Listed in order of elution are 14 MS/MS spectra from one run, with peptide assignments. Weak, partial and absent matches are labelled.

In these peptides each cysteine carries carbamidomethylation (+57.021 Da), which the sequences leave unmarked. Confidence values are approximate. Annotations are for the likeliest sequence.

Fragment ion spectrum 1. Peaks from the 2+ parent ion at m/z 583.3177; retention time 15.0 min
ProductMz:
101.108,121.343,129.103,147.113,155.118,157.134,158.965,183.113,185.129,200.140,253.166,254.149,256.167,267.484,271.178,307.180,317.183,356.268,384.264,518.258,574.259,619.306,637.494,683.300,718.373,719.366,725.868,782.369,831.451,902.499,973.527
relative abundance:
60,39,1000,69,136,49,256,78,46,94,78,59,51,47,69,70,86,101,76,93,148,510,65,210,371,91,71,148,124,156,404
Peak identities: y(1) +K 147.113, y(7) 683.300, y(8) +V 782.369, b(2) +KA 200.140, b(3) +A 271.178, b(4) +I 384.264, y(1)-18 129.103, y(3)-64 317.183, y(6)-64 518.258, y(7)-64 619.306, y(8)-64 718.373, y(10)-64 902.499, y(11)-64 973.527, b(2)-17 183.113, b(3)-18 253.166, b(3)-17 254.149, a(1) 101.108, a(4) 356.268
Rank 1: KAAIVTGGSSM(ox)K (prob. 0.90)
Modified residues: oxidation on M11 | Share of listed intensity explained: 75%

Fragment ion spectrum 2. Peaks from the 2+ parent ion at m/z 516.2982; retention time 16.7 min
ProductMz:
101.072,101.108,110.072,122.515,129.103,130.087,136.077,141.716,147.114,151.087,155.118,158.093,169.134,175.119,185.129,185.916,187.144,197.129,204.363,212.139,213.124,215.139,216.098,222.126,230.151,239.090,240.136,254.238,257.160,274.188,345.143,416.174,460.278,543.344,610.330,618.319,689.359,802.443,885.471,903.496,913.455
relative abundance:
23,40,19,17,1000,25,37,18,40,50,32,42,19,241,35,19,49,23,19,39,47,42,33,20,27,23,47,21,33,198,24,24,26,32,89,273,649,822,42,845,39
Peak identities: y(1) +R 175.119, y(2) +V 274.188, y(5) +SQE 618.319, y(6) +A 689.359, y(7) +L 802.443, y(8) +T 903.496, b(2) +KT 230.151, y(1)-17 158.093, y(2)-17 257.160, y(8)-18 885.471, b(2)-18 212.139, b(2)-17 213.124, a(1) 101.108, internal-LA 185.129, internal-TL-28 187.144, internal-TL-18 197.129, internal-TL 215.139, internal-SQ 216.098, internal-SQE 345.143, Imm-Q 101.072
Rank 1: KTLASQEVR (prob. 0.99)
Modified residues: none | Share of listed intensity explained: 69%

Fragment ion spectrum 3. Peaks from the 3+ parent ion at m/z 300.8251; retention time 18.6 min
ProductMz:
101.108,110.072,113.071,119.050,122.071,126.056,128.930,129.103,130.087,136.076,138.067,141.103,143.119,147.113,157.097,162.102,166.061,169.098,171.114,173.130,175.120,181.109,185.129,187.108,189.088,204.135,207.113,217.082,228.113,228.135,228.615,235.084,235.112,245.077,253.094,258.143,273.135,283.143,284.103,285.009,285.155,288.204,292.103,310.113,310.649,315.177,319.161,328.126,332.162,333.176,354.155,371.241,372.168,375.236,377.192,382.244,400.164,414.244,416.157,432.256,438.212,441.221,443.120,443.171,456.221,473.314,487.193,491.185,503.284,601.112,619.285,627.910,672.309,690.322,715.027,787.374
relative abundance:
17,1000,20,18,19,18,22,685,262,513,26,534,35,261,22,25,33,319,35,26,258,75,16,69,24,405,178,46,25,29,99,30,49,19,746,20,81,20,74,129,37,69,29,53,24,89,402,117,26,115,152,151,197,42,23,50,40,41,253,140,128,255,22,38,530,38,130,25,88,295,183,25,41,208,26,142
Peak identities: y(1) +K 147.113, y(2) +G 204.135, y(3) +D 319.161, y(4) +H 456.221, y(4)(2+) 228.615, y(5) +Y 619.285, y(6) +A 690.322, y(7) +P 787.374, y(1)-18 129.103, y(1)-17 130.087, y(2)-17 187.108, y(4)-18 438.212, y(6)-18 672.309, internal-PA-28 141.103, internal-PA 169.098, internal-HD 253.094, internal-HDG 310.113, internal-PAY 332.162, internal-AYH 372.168, internal-YHD 416.157, internal-AYHD 487.193, Imm-K 101.108, Imm-H 110.072, Imm-Y 136.076
Rank 1: LPAYHDGK (prob. 0.99)
Modified residues: none | Share of listed intensity explained: 69%

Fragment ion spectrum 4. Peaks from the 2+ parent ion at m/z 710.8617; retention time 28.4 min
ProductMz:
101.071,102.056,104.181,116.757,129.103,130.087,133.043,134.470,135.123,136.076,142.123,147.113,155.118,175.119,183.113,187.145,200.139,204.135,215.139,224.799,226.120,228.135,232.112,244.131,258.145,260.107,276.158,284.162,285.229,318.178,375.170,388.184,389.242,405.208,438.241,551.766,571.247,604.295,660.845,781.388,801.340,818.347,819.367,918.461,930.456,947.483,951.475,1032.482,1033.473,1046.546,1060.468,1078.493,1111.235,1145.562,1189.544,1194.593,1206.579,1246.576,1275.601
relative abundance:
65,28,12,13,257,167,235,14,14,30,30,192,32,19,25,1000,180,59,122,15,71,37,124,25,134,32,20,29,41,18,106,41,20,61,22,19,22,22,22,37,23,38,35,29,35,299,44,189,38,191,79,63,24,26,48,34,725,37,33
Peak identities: y(1) +K 147.113, y(2) +E 276.158, y(3) +L 389.242, y(8) 947.483, y(9) +V 1046.546, y(10) +C 1206.579, b(2) +TI 215.139, b(3) +C 375.170, b(9) 1032.482, b(10) +L 1145.562, y(1)-18 129.103, y(1)-17 130.087, y(2)-18 258.145, y(8)-17 930.456, y(10)-17 1189.544, a(2) 187.145, internal-VGS-18 226.120, internal-CV-28 232.112, internal-VGS 244.131, internal-CV 260.107, Imm-E 102.056, Imm-C(cam) 133.043
Rank 1: TICVGSREELEK (prob. 0.99)
Modified residues: only the fixed ones | Share of listed intensity explained: 75%

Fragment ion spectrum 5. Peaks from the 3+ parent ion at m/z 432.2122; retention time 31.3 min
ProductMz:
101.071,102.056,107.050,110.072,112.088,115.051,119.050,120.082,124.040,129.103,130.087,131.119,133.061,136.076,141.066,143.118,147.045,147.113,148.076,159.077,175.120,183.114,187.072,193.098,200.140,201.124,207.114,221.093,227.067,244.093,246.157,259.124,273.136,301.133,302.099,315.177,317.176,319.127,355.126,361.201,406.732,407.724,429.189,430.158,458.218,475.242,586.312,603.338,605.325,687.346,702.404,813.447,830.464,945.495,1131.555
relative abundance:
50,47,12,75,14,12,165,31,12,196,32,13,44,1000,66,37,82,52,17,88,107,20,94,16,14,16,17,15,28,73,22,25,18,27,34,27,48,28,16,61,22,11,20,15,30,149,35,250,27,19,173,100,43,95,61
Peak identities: y(1) +R 175.120, y(2) +W 361.201, y(3) +N 475.242, y(4) +K 603.338, y(5) +V 702.404, y(6) +Q 830.464, y(7) +D 945.495, y(9) +GE 1131.555, b(2) +YG 221.093, y(3)-17 458.218, y(4)-17 586.312, y(6)-17 813.447, a(2) 193.098, internal-GE-28 159.077, internal-GE 187.072, internal-DQ 244.093, internal-NW-28 273.136, internal-NW 301.133, internal-GED 302.099, internal-GEDQ 430.158, Imm-Q 101.071, Imm-E 102.056, Imm-R-17 112.088, Imm-Y 136.076
Rank 1: YGEDQVKNWR (prob. 0.99)
Modified residues: none | Share of listed intensity explained: 68%

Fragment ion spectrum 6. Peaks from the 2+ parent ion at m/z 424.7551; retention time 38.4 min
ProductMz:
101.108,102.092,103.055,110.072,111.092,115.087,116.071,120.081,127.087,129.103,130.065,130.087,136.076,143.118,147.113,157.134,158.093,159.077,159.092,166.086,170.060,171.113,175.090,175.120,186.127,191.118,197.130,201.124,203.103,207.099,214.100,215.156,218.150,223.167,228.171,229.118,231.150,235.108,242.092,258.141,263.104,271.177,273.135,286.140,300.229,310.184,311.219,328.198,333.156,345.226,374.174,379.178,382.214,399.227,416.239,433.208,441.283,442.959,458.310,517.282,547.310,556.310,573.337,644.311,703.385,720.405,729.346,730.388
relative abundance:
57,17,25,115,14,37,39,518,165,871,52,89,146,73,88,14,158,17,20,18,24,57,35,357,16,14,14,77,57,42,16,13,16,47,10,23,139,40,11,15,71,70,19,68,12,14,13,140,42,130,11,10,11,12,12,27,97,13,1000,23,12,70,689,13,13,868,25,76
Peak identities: y(1) +R 175.120, y(3) +GL 345.226, y(4) +L 458.310, y(5) +D 573.337, y(6) +F 720.405, y(1)-17 158.093, y(2)-17 271.177, y(3)-17 328.198, y(4)-17 441.283, y(5)-17 556.310, y(6)-17 703.385, b(3)-17 374.174, a(1) 101.108, precursor-17(2+) 416.239, internal-LG-28 143.118, internal-LG 171.113, internal-DL-28 201.124, internal-DL 229.118, internal-FD-28 235.108, internal-FD 263.104, internal-DLG 286.140, internal-DLGL 399.227, internal-FDLG 433.208, Imm-F 120.081
Rank 1: KFDLGLR (prob. 0.99)
Modified residues: none | Share of listed intensity explained: 65%

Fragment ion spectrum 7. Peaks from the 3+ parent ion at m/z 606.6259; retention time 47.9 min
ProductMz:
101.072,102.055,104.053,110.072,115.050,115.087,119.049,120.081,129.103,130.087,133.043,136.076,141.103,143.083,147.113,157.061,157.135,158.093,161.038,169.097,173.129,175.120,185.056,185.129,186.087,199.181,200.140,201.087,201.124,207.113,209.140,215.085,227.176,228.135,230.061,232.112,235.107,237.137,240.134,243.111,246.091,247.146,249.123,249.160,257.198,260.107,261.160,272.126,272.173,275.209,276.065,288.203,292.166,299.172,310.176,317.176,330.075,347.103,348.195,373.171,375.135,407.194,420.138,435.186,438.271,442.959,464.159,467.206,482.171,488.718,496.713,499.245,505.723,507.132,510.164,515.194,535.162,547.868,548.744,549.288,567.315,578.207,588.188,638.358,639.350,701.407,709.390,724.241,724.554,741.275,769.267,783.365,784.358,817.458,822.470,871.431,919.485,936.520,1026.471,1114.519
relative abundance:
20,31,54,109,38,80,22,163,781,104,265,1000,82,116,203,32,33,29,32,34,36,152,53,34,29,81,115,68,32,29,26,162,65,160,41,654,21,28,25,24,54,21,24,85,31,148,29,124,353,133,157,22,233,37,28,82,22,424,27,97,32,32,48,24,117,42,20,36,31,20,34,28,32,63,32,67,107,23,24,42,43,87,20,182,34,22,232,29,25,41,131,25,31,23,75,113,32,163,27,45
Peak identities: y(1) +K 147.113, y(2) +K 275.209, y(3) +Y 438.271, y(4) +E 567.315, y(5) +A 638.358, y(6) +A 709.390, y(7) +L 822.470, y(8) +N 936.520, b(2) +CV 260.107, b(3) +C 420.138, b(4) +D 535.162, b(6) +AY 769.267, y(1)-18 129.103, y(1)-17 130.087, y(2)-18 257.198, y(8)-17 919.485, b(5)-18 588.188, a(1) 133.043, a(2) 232.112, a(6) 741.275, internal-AAE 272.126, internal-NLA 299.172, internal-CDA 347.103, internal-AYI 348.195, internal-VCD 375.135, internal-AAEY 435.186, internal-CDAY 510.164, Imm-E 102.055, Imm-Y 136.076
Rank 1: CVCDAYINLAAEYKK (prob. 0.99)
Modified residues: only the fixed ones | Share of listed intensity explained: 56%

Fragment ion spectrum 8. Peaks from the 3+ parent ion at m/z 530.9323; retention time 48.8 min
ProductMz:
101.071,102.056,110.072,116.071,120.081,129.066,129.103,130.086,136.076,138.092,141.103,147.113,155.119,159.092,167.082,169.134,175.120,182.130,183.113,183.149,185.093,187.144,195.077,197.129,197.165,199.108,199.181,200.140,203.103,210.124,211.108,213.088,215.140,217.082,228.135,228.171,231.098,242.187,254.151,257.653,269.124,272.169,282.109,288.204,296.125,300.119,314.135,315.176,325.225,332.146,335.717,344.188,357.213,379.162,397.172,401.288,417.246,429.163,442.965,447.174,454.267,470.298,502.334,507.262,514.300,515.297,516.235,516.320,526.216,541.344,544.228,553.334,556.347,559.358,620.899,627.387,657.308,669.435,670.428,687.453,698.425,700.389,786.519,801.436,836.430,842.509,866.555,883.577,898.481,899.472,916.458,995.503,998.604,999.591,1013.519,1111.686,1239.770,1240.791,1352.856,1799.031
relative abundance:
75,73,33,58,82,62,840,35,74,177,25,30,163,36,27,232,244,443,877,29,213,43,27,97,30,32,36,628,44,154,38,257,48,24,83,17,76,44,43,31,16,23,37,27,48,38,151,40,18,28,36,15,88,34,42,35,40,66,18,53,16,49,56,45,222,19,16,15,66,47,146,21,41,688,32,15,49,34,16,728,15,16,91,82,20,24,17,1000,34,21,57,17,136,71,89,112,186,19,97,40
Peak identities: y(1) +R 175.120, y(3) +LE 417.246, y(4) +P 514.300, y(4)(2+) 257.653, y(5) +I 627.387, y(6) +A 698.425, b(3) +NYT 379.162, Imm-Q 101.071, Imm-E 102.056, Imm-Y 136.076
Rank 1: NYTQDAEAAIPLER (prob. 0.90)
Modified residues: none | Share of listed intensity explained: 8%
Probably co-isolated: QVPDTTEIKLDPVKGTLIR/4 at m/z 531.56, with b(2) 228.135, y(2) 288.204, y(3) 401.288, y(4) 502.334, y(5) 559.358, y(6) 687.453, y(7) 786.519, y(8) 883.577, y(9) 998.604, y(10) 1111.686, y(16) 1799.031

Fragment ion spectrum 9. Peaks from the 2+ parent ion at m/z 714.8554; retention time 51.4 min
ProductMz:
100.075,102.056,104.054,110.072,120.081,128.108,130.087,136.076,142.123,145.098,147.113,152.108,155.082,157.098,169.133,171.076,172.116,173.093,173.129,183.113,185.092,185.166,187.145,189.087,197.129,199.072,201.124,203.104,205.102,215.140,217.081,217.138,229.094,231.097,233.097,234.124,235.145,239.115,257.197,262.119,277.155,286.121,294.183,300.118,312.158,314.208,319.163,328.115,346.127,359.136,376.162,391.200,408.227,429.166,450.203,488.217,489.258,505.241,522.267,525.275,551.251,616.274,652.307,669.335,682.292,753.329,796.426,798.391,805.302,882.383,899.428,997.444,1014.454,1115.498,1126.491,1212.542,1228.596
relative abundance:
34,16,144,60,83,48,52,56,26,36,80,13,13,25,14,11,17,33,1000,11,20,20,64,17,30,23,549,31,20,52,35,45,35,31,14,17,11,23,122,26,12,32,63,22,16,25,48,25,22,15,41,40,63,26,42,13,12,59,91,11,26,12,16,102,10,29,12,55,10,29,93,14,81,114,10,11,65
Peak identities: y(1) +K 147.113, y(2) +F 294.183, y(3) +N 408.227, y(4) +N 522.267, y(5) +F 669.335, y(6) +E 798.391, y(7) +T 899.428, y(8) +D 1014.454, y(9) +T 1115.498, y(10) +L 1228.596, b(2) +TV 201.124, b(3) +L 314.208, y(1)-17 130.087, y(2)-17 277.155, y(3)-17 391.200, y(4)-17 505.241, y(5)-17 652.307, b(2)-18 183.113, a(2) 173.129, internal-LT-28 187.145, internal-TD-28 189.087, internal-LT-18 197.129, internal-TD-18 199.072, internal-TE-28 203.104, internal-LT 215.140, internal-TD 217.081, internal-NN 229.094, internal-TE 231.097, internal-FN-28 234.124, internal-FN 262.119, internal-DTE-18 328.115, internal-DTE 346.127, internal-FNN 376.162, Imm-E 102.056, Imm-F 120.081
Rank 1: TVLTDTEFNNFK (prob. 0.99)
Modified residues: none | Share of listed intensity explained: 72%
Probably co-isolated: ATMIYVTHDQVEAMTMGDK/3 at m/z 714.33, with b(2) 173.093, y(3) 319.163, y(4) 450.203, y(5) 551.251, y(6) 682.292, y(7) 753.329

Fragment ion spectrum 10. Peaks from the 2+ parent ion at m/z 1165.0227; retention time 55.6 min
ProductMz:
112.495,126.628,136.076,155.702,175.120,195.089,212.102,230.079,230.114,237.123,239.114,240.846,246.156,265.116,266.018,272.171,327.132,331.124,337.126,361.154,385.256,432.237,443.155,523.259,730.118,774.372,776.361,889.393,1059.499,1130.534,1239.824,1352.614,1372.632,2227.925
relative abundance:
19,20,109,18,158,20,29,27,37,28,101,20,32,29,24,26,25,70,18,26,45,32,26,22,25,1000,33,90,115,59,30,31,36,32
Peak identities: y(1) +R 175.120, y(2) +A 246.156, y(3) +W 432.237, y(6) +PNM 774.372, y(7) +D 889.393, y(9) +GI 1059.499, y(10) +A 1130.534, y(12) +NQ 1372.632, b(2) +YT 265.116, b(3)-18 361.154, a(2) 237.123, internal-PN 212.102, internal-TQ 230.114, internal-TND 331.124, Imm-Y 136.076
Rank 1: YTNDTQAYNQAGIDPNMWAR (prob. 0.90)
Modified residues: none | Share of listed intensity explained: 77%

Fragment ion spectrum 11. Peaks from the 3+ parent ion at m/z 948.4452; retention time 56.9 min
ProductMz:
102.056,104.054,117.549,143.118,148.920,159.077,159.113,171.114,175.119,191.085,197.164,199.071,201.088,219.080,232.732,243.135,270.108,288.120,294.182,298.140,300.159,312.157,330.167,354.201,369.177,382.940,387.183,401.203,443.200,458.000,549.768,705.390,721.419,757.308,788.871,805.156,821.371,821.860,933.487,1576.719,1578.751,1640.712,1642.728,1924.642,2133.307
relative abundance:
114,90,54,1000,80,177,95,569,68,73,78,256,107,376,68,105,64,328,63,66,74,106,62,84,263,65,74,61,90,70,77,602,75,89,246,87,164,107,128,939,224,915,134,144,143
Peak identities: y(6) 705.390, y(8) +LD 933.487, y(14) 1640.712, b(2) +GL 171.114, b(3) +E 300.159, b(4) +S 387.183, y(14)-64 1576.719, b(4)-18 369.177, a(2) 143.118, internal-SA 159.077, internal-SM-28 191.085, internal-AE 201.088, internal-SM 219.080, internal-LE 243.135, internal-SAE-18 270.108, internal-SAE 288.120, internal-VPD 312.157, internal-LES 330.167, internal-SAEI 401.203, Imm-E 102.056, Imm-M 104.054
Rank 1: GLESVSAEISMVPDTCM(ox)SLDAETTRK (prob. 0.60)

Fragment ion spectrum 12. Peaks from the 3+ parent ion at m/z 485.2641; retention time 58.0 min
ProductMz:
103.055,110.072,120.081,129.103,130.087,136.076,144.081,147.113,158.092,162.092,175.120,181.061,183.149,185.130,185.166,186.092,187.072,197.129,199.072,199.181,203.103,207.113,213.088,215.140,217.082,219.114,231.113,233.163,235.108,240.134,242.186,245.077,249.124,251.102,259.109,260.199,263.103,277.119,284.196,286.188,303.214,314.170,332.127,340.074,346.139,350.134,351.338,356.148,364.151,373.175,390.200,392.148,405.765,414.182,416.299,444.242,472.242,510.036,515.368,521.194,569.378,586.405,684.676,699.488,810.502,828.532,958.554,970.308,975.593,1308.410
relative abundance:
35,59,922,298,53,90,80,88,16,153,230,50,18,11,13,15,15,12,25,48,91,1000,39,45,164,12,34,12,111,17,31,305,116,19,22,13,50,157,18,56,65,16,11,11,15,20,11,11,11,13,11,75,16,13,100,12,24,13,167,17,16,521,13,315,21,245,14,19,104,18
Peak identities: y(1) +R 175.120, y(2) +K 303.214, y(3) +L 416.299, y(4) +V 515.368, y(5) +A 586.405, y(6) +I 699.488, y(7) +E 828.532, y(8) +F 975.593, b(2) +SF 235.108, b(3) +D 350.134, y(1)-17 158.092, y(2)-17 286.188, y(5)-17 569.378, y(7)-18(2+) 405.765, b(3)-18 332.127, a(2) 207.113, internal-IA 185.130, internal-DE-28 217.082, internal-LK 242.186, internal-DE 245.077, internal-EF-28 249.124, internal-EF-18 259.109, internal-FD 263.103, internal-EF 277.119, internal-IAV 284.196, internal-EIA 314.170, internal-FEI 390.200, internal-FDE 392.148, Imm-F 120.081
Rank 1: SFDEFEIAVLKR (prob. 0.99)
Modified residues: none | Share of listed intensity explained: 76%

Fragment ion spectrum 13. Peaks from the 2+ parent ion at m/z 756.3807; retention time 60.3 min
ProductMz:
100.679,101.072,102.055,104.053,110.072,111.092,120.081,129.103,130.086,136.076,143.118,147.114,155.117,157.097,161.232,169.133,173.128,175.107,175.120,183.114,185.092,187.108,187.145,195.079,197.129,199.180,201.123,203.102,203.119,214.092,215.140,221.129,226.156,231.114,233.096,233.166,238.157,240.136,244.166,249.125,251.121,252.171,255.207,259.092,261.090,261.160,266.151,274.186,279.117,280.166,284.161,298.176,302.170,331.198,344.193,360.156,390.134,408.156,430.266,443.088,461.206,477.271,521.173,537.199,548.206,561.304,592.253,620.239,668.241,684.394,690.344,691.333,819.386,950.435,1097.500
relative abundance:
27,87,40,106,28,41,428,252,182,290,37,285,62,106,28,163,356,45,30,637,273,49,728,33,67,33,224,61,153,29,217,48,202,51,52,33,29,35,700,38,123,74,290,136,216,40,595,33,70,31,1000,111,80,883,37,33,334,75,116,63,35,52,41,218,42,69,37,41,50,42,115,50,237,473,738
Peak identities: y(1) +K 147.114, y(2) +P 244.166, y(3) +S 331.198, y(4) +V 430.266, y(5) +M 561.304, y(6) +E 690.344, y(7) +E 819.386, y(8) +M 950.435, y(9) +F 1097.500, b(2) +VT 201.123, b(3) +T 302.170, y(1)-18 129.103, y(1)-17 130.086, y(2)-18 226.156, b(2)-18 183.114, b(3)-18 284.161, a(2) 173.128, internal-SP-28 157.097, internal-TT-28 175.107, internal-SP 185.092, internal-VS 187.108, internal-TI-28 187.145, internal-TI-18 197.129, internal-TT 203.102, internal-TI 215.140, internal-MV 231.114, internal-ME-28 233.096, internal-IF-28 233.166, internal-FM-28 251.121, internal-EE 259.092, internal-ME 261.090, internal-IF 261.160, internal-FM 279.117, internal-EMV 360.156, internal-MEE 390.134, internal-FME 408.156, internal-MEEM 521.173, internal-FMEE 537.199, Imm-E 102.055, Imm-M 104.053, Imm-F 120.081
Rank 1: VTTIFMEEMVSPK (prob. 0.99)
Modified residues: none | Share of listed intensity explained: 78%

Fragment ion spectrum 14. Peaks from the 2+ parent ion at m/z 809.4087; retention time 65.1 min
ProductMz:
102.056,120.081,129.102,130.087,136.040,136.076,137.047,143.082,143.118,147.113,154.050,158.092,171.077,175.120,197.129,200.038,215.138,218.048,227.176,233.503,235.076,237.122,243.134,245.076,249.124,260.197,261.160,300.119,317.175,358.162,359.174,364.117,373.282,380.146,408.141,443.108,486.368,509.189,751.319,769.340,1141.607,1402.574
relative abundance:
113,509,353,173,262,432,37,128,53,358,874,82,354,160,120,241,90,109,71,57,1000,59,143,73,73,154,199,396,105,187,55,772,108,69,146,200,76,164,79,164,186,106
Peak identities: y(1) +K 147.113, y(2) +L 260.197, y(3) +I 373.282, y(4) +I 486.368, y(9) 1141.607, b(2) +SM(ox) 235.076, b(3) +E 364.117, y(1)-18 129.102, y(1)-17 130.087, b(2)-64 171.077, b(3)-64 300.119, internal-EI-28 215.138, internal-II 227.176, internal-EI 243.134, internal-DE 245.076, internal-FT 249.124, internal-IF 261.160, internal-DEI 358.162, internal-TYD 380.146, internal-YDE 408.141, internal-TYDE 509.189, Imm-E 102.056, Imm-F 120.081, Imm-Y 136.076
Rank 1: SM(ox)EIFTYDEIILK (prob. 0.99)
Modified residues: oxidation on M2 | Share of listed intensity explained: 68%

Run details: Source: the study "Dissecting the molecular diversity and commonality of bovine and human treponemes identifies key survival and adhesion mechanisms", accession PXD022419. Sample details: material: cell pellet. Cleaved with trypsin. Acquisition was done on Q Exactive.